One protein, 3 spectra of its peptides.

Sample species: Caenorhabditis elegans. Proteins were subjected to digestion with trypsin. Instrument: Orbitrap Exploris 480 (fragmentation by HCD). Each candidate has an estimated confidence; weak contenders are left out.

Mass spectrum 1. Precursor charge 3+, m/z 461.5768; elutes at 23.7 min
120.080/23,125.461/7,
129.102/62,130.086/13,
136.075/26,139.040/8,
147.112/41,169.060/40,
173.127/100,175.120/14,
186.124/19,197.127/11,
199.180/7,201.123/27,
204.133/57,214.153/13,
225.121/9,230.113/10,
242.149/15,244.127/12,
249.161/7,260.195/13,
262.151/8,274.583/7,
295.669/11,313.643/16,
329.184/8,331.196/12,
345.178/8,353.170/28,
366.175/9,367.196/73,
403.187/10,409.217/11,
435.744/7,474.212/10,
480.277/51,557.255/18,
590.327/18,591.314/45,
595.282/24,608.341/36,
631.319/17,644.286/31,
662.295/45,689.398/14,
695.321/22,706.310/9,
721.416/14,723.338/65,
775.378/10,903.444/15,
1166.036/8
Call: KDTETSLQIYGK, 99%
Marked peaks: {"y1": 147.112, "y2": 204.133, "y3": 367.196, "y4": 480.277, "y5": 608.341, "y6": 721.416, "b2": 244.127, "b3": 345.178, "b4": 474.212, "b6": 662.295, "b7": 775.378, "b8": 903.444, "y1-H2O": 129.102, "y1-NH3": 130.086, "y2-H2O": 186.124, "y5-NH3": 591.314, "b5-H2O": 557.255, "b6-H2O": 644.286, "int(SL-CO)": 173.127, "int(SL)": 201.123, "int(LQ-CO)": 214.153, "int(LQ)": 242.149, "imm. Y": 136.075}

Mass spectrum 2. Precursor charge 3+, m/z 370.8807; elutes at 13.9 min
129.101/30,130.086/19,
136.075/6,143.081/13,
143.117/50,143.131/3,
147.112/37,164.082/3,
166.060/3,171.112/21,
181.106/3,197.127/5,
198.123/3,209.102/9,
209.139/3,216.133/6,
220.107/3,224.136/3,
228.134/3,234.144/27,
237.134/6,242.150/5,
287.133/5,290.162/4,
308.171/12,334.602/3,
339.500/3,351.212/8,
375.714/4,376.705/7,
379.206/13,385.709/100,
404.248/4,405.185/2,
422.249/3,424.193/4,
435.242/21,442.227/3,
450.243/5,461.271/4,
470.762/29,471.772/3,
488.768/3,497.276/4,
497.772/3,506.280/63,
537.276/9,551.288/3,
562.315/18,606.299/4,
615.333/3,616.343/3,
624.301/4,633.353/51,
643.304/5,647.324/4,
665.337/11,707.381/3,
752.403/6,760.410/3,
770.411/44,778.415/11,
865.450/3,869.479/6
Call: VAAVHATNLSK, 99%
Marked peaks: {"y1": 147.112, "y2": 234.144, "y4": 461.271, "y5": 562.315, "y6": 633.353, "y7": 770.411, "y7++": 385.709, "y8": 869.479, "y8++": 435.242, "y9++": 470.762, "y10++": 506.280, "b2": 171.112, "b3": 242.150, "y1-H2O": 129.101, "y1-NH3": 130.086, "y2-H2O": 216.133, "y6-H2O++": 308.171, "y7-H2O": 752.403, "y7-H2O++": 376.705, "y10-H2O++": 497.276, "y10-NH3++": 497.772, "b3-H2O": 224.136, "a2": 143.117, "int(AA)": 143.081, "int(HA-CO)": 181.106, "int(HA)": 209.102, "int(VH-CO)": 209.139, "int(NL)": 228.134, "int(VH)": 237.134, "int(ATN)": 287.133, "int(AAVH)": 379.206, "int(HATN)": 424.193}

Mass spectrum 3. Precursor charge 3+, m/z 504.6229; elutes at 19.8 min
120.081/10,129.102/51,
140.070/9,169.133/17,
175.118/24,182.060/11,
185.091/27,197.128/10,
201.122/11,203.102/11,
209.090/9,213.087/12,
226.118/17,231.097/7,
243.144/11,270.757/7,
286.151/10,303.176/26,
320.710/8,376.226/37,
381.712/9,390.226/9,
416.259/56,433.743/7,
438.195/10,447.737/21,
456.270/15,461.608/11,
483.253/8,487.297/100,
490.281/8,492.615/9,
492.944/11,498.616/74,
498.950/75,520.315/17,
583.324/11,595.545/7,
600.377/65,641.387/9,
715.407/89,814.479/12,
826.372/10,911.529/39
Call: ETNKKPVDLAIQR, 99%
Marked peaks: {"y1": 175.118, "y2": 303.176, "y3": 416.259, "y4": 487.297, "y5": 600.377, "y6": 715.407, "y7": 814.479, "y8": 911.529, "y8++": 456.270, "y9++": 520.315, "y11++": 641.387, "y12+++": 461.608, "b2": 231.097, "y2-NH3": 286.151, "b2-H2O": 213.087, "b5-H2O": 583.324, "b7-H2O++": 390.226, "b8-H2O++": 447.737, "a2": 203.102, "parent-H2O+++": 498.616, "parent-NH3+++": 498.950, "int(PV-CO)": 169.133, "int(PV)": 197.128, "int(NK)": 243.144}

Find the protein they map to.
Cell division cycle protein 73 (cdc-73, Q9N5U5).

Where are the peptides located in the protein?
KDTETSLQIYGK (39-50), VAAVHATNLSK (248-258), ETNKKPVDLAIQR (389-401).

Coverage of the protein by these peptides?
Covered: 36 of 517 residues = 7%.